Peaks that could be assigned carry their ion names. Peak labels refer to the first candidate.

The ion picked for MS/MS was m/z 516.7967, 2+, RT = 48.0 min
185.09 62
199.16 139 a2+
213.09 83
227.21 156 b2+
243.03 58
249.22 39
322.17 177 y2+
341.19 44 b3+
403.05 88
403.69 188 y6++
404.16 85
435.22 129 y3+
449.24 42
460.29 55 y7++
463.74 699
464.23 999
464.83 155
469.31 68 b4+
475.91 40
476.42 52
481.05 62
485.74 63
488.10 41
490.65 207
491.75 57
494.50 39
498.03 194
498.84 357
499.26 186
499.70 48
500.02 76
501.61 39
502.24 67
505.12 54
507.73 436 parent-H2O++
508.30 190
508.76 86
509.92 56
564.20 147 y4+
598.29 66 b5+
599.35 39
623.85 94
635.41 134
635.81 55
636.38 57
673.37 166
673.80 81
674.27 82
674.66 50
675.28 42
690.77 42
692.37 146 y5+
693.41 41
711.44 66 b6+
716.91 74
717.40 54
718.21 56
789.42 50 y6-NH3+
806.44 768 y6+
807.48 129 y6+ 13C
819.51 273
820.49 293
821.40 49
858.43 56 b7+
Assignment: LLNQEIFR
Est. probability: 99%
Theoretical neutral mass: 1031.5764 Da
Precursor mass error: +2.4 ppm
Matched intensity: 32%
Bonds covered: 7 of 7
Species: Arabidopsis thaliana
Neutral mass: 1031.579 Da
Order taken from the database: none

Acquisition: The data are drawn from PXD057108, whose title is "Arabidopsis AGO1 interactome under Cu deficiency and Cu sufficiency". The analysed material came from Arabidopsis thaliana. Proteins were proteolysed with trypsin. The peptide ions were fragmented by CID; the mass spectrometer was Orbitrap Fusion. Fragment m/z values are accurate only to about 0.5.